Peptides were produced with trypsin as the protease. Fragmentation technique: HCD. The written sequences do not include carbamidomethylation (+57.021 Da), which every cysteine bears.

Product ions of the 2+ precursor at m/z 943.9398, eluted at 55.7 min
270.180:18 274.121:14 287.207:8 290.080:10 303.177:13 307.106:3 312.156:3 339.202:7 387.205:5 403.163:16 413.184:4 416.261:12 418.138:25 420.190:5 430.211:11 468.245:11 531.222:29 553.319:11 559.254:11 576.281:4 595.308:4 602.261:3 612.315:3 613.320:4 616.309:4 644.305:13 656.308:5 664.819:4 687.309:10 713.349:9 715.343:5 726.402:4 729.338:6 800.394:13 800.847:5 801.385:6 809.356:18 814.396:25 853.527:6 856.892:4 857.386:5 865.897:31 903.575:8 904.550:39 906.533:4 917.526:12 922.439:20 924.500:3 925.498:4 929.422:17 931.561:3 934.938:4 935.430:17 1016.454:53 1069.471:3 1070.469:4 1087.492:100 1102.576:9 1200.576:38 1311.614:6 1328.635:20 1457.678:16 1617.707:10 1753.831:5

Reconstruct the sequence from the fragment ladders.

The precursor sits at m/z 943.9398 with charge 2+, so the neutral mass is 1885.865 Da.

In the y series, reading runs from the C-terminus and begins at water plus a proton (19.018):
y2 303.177: +284.159 = maybe Q + R; order not shown
y3 416.261: +113.084 = L/I
y4 553.319: +137.058 = H
y5 713.349: +160.030 = C(+57.02)
y6 814.396: +101.047 = T
y7 929.422: +115.026 = D
y8 1016.454: +87.032 = S
y9 1087.492: +71.038 = A
y10 1200.576: +113.084 = L/I
y11 1328.635: +128.059 = Q
y12 1457.678: +129.043 = E
y13 1617.707: +160.029 = C(+57.02)
Intact peptide (MH+) less the final y ion: 269.17 = maybe L/I + R; order not shown

b series, N-terminal residue first, counted from a proton (1.007):
b2 270.180: +269.173 = maybe L/I + R; order not shown
b3 430.211: +160.031 = C(+57.02)
b4 559.254: +129.043 = E
b5 687.309: +128.055 = Q
b6 800.394: +113.085 = L/I

The steps fix [269.173]CEQLASDTCHL[284.159], where a mass stands for residues that they leave open. Leu and Ile weigh the same, so both are written L.

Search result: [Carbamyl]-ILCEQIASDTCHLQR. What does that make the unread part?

The gap of 269.173 is [Carbamyl]-IL, calculated 269.174.
The gap of 284.159 is QR, calculated 284.160.
The peptide's calculated mass is 1885.877 Da.

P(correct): 99%
Ions assigned: b2 270.180, LC internal 274.121, CE internal 290.080, y2 303.177, LCE internal 403.163, y3 416.261, CEQ internal 418.138, b3 430.211, LCEQ internal 531.222, y4 553.319, b4 559.254, y11-NH3^2 656.308, y11^2 664.819, b5 687.309, y5 713.349, y12^2 729.338, b6 800.394, y13-NH3^2 800.847, y13^2 809.356, y6 814.396, b14^2 856.892, y14-NH3^2 857.386, y14^2 865.897, y7 929.422, prec-H2O^2 934.938, prec-NH3^2 935.430, y8 1016.454, y9-NH3 1070.469, y9 1087.492, y10 1200.576, y11-NH3 1311.614, y11 1328.635, y12 1457.678, y13 1617.707